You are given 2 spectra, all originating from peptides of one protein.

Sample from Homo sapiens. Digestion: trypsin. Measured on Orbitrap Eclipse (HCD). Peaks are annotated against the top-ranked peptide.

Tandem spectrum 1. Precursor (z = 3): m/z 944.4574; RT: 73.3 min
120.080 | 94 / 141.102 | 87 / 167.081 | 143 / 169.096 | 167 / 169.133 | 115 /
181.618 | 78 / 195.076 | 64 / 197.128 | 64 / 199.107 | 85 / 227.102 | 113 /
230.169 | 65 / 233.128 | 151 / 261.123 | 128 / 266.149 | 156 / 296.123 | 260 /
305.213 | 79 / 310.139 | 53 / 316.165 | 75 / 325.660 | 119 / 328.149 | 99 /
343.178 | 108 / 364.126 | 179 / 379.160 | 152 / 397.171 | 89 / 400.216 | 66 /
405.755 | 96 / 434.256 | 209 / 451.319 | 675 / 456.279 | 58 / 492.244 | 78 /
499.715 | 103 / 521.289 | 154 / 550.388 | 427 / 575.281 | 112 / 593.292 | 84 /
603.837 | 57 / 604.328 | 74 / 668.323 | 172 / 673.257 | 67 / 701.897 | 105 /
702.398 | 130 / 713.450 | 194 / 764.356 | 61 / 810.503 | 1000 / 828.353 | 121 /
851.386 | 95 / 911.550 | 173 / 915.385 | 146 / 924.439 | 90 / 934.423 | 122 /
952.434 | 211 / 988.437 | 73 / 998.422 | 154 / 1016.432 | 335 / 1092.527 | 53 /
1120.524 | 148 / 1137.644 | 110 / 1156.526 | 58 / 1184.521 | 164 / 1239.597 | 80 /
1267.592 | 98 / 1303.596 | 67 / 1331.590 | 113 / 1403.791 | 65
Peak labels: 810.503 = y4; 451.319 = y1; 550.388 = y2; 1016.432 = b6; 952.434 = b6-CH4SO; 434.256 = b1; 713.450 = y3; 364.126 = int(PVS(ph)); 911.550 = y5; 668.323 = b3; 169.096 = int(PA); 1184.521 = b8; 998.422 = b6-H2O; 521.289 = b2; 233.128 = int(PY-CO); 1120.524 = b8-CH4SO; 915.385 = b5; 702.398 = y10-H3PO4²⁺ iso1; 261.123 = int(PY); 828.353 = b4; 169.133 = int(PV-CO); 1331.590 = b9; 227.102 = int(PE); 1137.644 = y7; 701.897 = y10-H3PO4²⁺; 328.149 = int(PET); 1267.592 = b9-CH4SO; 405.755 = y4²⁺; 851.386 = b5-CH4SO; 120.080 = imm(F); 141.102 = int(PA-CO); 199.107 = int(TP); 305.213 = tag ion; 316.165 = int(PAF); 604.328 = b3-CH4SO; 988.437 = a6; 1303.596 = a9; 197.128 = int(PV); 764.356 = b4-CH4SO; 1156.526 = a8; 456.279 = y5²⁺; 603.837 = y8-H3PO4²⁺; 310.139 = int(PET-H2O)
Leading candidate: (tmtpro)-ESM(ox)C(cam)STPAFPVS(ph)PETPYVK(tmtpro)
How sure: 99%

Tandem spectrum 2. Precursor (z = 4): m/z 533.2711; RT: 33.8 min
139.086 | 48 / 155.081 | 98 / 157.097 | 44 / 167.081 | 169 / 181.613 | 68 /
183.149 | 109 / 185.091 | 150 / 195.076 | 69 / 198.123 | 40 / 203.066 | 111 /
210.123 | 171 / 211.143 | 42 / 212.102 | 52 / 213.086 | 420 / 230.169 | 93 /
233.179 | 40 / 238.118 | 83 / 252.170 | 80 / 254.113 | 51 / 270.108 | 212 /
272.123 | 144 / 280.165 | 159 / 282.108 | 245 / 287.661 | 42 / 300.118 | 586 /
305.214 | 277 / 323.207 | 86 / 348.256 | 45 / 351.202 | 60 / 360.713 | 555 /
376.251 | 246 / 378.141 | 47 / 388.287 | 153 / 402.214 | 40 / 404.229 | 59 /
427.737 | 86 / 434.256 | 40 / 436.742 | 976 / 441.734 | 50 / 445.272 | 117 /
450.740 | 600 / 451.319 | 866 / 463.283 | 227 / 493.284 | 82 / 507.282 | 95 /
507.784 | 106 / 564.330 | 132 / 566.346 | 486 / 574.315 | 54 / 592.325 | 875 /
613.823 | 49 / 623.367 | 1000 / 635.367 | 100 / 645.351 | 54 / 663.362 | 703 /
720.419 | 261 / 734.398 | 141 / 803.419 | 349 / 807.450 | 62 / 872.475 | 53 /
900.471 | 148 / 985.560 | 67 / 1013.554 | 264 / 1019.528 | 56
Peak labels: 623.367 = y3; 592.325 = b3; 451.319 = y1; 663.362 = b4; 300.118 = int(PDS); 360.713 = y4²⁺; 566.346 = y2; 213.086 = int(PD); 803.419 = b6-H3PO4; 305.214 = tag ion; 1013.554 = b8-H3PO4; 720.419 = y4; 376.251 = b1; 282.108 = int(PDS-H2O); 463.283 = b2; 270.108 = int(PGD); 167.081 = int(SP-H2O); 185.091 = int(SP); 900.471 = b7-H3PO4; 272.123 = int(EAA); 734.398 = b5; 564.330 = a3; 445.272 = b2-H2O; 203.066 = int(DS); 183.149 = int(PL-CO); 635.367 = a4; 155.081 = int(PG); 807.450 = y5; 404.229 = y5²⁺; 1019.528 = y7; 574.315 = b3-H2O; 645.351 = b4-H2O; 254.113 = int(EAA-H2O); 378.141 = int(S(ph)PL); 348.256 = a1; 157.097 = int(SP-CO); 211.143 = int(PL)
Leading candidate: (tmtpro)-ASEAAS(ph)PLPDSPGDK(tmtpro)
How sure: 99%

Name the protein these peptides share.
Tensin-3 (TNS3, Q68CZ2).

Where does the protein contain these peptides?
ESMCSTPAFPVSPETPYVK (839-857), ASEAASPLPDSPGDK (1144-1158).

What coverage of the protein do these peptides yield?
34 of 1445 residues covered (2%).